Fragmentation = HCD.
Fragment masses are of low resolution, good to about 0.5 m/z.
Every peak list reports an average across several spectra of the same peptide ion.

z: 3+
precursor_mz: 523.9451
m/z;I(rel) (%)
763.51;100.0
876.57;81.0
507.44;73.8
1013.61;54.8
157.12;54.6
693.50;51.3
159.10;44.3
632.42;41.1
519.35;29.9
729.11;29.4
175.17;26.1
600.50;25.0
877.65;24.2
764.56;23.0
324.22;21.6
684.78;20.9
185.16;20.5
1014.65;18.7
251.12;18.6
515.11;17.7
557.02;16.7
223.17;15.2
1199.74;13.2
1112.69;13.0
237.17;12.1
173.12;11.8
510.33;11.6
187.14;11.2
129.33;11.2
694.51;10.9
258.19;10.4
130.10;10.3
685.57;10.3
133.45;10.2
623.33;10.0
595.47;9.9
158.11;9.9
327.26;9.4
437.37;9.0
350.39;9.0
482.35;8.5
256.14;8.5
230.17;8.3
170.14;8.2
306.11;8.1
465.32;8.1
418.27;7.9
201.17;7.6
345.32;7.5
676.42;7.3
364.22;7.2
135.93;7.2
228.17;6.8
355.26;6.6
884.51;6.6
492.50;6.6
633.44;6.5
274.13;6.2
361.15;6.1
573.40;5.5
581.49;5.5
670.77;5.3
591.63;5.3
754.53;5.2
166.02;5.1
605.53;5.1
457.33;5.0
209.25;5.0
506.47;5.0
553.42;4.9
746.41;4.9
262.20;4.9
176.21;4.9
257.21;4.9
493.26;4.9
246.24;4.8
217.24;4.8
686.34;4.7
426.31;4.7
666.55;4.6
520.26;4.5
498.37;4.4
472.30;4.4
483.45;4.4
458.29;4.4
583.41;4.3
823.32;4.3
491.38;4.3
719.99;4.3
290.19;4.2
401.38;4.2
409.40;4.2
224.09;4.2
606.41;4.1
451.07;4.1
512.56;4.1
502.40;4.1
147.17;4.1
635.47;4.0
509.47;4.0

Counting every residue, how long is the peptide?
It has 13 residues.

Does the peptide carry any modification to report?
No, none to report.

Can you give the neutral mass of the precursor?
Neutral mass = 3 × (m/z − 1.00728) = 1568.813 Da.

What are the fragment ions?
175.17 (y1), 290.19 (y2), 418.27 (y3), 519.35 (y4), 632.42 (y5), 763.51 (y6), 876.57 (y7), 1013.61 (y8), 507.44 (y8++), 1112.69 (y9), 557.02 (y9++), 1199.74 (y10), 600.50 (y10++), 693.50 (y11++), 729.11 (y12++), 185.16 (b2), 746.41 (y6-NH3), 676.42 (b6-H2O), 157.12 (a2 or y1-H2O), 159.10 (Imm-W), 520.26 (y4 isotope), 633.44 (y5 isotope), 764.56 (y6 isotope), 877.65 (y7 isotope), 1014.65 (y8 isotope)

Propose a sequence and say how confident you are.
LAWSVHLMLTQDR 99%

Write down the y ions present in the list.
y1, y2, y3, y4, y5, y6, y7, y8, y9, y10, y11 and y12.